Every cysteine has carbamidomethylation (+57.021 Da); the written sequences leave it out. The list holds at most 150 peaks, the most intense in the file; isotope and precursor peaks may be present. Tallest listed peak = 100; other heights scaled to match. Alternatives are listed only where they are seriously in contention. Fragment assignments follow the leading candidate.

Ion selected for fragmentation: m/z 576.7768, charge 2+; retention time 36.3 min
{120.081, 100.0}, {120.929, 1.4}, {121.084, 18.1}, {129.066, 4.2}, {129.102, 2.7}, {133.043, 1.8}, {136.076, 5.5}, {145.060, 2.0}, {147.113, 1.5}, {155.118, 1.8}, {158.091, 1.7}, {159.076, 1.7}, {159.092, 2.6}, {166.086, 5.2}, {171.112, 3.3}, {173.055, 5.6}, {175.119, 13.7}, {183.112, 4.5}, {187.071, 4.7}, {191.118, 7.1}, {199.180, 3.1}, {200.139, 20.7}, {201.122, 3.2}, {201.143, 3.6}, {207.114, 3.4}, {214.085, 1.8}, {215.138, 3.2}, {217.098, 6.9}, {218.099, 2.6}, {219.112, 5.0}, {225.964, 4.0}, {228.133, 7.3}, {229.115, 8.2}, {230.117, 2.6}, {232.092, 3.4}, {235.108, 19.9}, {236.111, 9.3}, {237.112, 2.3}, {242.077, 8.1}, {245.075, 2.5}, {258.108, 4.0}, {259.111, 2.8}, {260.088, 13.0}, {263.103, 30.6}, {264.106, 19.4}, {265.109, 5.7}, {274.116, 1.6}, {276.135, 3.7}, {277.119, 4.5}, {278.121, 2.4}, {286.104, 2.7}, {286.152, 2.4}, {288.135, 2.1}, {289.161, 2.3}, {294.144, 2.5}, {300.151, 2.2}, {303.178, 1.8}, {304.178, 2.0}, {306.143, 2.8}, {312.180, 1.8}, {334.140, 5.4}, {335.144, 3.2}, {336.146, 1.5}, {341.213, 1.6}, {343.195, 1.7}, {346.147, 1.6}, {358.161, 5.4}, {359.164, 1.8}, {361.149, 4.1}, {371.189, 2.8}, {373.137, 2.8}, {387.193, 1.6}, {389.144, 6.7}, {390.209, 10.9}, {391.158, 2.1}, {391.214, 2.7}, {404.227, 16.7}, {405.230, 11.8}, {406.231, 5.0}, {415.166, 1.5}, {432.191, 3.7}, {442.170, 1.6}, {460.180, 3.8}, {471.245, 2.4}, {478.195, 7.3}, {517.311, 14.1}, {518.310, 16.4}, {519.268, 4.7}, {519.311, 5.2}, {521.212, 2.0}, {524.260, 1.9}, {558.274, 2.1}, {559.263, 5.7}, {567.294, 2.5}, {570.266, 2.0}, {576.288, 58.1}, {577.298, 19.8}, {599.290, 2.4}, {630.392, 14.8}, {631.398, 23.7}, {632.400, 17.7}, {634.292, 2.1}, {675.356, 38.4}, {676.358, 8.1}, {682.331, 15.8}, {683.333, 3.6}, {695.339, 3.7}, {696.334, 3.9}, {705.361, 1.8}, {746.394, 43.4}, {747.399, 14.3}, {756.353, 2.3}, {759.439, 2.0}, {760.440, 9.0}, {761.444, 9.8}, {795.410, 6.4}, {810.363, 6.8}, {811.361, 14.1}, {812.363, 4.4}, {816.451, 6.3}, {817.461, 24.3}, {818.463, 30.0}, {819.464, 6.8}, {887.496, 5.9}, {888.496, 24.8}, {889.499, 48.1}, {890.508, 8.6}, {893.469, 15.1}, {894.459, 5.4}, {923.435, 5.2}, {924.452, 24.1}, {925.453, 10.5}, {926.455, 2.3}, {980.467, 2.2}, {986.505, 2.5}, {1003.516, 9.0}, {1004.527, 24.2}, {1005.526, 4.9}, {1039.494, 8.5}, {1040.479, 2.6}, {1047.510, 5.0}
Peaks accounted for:
120.081  immonium F
121.084  immonium F isotope
145.060  a2
158.091  y1-NH3
159.092  immonium W
173.055  b2
175.119  y1
232.092  a3
242.077  b3-H2O
260.088  b3
288.135  int(SFA-H2O)
289.161  y2
306.143  int(SFA)
389.144  b4-H2O
390.209  y3
391.214  y3 isotope
460.180  b5-H2O
478.195  b5
519.268  y9^2+
558.274  y4-H2O
559.263  y4-NH3
675.356  y5
676.358  y5 isotope
746.394  y6
747.399  y6 isotope
893.469  y7
Sequence: DGSFAVWTNR, probability 99%
Elemental formula: C51H73N15O16
Calculated mass: 1151.5360 Da
Backbone bonds with an ion: 8 of 9
Order taken from the database: V6-W7
Another precursor seems to contribute: FDAGELITQR (2+, m/z 575.30): b2 263.103, y2 303.178, b3 334.140, y3 404.227, y4 517.311, y5 630.392, y6 759.439, y8 887.496

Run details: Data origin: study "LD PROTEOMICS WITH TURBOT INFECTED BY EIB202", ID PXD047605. The sample is from Scophthalmus maximus. The sample: material: liver lipid droplets; time: 48 hours post-injection; treatment: PBS injection (control). The protease here was trypsin. Mass spectrometer: Q Exactive HF. Fragmentation method: HCD.